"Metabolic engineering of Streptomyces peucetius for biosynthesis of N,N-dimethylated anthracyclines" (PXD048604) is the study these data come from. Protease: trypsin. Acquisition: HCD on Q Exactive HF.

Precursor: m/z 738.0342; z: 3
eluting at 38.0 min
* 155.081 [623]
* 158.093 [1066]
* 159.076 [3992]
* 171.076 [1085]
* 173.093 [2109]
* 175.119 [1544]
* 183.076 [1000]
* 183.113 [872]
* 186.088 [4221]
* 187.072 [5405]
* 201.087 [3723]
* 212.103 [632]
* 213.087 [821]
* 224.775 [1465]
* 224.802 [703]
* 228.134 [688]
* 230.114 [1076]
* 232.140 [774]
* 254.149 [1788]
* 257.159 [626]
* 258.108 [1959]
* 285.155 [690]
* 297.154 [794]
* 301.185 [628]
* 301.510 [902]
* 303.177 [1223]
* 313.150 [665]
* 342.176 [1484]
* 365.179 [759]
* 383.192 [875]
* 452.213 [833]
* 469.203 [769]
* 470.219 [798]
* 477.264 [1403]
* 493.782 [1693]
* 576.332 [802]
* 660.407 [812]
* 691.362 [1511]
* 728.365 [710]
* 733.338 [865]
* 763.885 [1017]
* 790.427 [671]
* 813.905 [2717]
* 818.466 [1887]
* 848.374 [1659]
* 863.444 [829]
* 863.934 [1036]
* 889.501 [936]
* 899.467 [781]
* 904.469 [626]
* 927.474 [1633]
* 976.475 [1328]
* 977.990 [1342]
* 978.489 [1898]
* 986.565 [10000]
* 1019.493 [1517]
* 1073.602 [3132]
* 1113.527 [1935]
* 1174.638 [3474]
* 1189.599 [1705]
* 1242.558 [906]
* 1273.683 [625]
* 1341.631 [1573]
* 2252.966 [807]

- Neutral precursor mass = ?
  Take the m/z, subtract 1.00728, multiply what remains by 3, and you get 2211.081 Da.

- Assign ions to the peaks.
  y(1) 175.119, y(2) 303.177, y(6) 733.338, y(7) 848.374, y(8) 976.475, y(9) 1113.527, y(10) 1242.558, y(11) 1341.631, y(14)++ 813.905, y(15)++ 863.444, y(17)++ 927.474, y(18)++ 977.990, b(2) 187.072, b(3) 258.108, b(20)++ 1019.493, y(1)-NH3 158.093, b(6)-H2O 469.203, a(2) 159.076, a(3) 230.114, internal-GAV 228.134, y(18)++ 13C 978.489

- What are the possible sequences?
    DAATGAVTAIVEHKDATEEQR	secure, 99%

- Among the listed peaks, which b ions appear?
  b2, b3 and b20.